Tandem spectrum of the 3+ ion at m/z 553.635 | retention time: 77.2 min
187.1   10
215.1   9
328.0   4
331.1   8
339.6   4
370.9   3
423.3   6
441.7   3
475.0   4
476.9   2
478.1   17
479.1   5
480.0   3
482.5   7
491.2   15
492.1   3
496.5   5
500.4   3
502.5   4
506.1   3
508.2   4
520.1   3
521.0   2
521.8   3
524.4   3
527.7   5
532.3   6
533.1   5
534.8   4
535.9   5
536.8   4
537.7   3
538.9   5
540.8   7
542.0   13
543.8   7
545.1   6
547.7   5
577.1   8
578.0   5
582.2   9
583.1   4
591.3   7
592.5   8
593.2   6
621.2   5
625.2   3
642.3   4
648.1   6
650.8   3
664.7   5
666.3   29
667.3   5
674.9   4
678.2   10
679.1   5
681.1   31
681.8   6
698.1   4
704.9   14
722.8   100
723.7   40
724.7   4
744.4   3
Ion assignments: 722.8 y13 2+, 666.3 y12 2+, 478.1 y4, 491.2 b9 2+, 542.0 b10 2+, 678.2 y6, 187.1 a2, 582.2 b11-H2O 2+, 215.1 b2, 331.1 y3, 532.3 b5, 479.1 y4 isotope, 679.1 y6 isotope, 328.0 b3
Top candidate: TLLFGEQAVTVFGVR with a sodium ion in place of a proton (+21.982 Da); the site is not settled [fairly high]
Measured neutral mass: 1657.883 Da

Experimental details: The proteins were cleaved with trypsin. Dissociation method: CID. The fragment scans are low resolution (about ±0.5 m/z).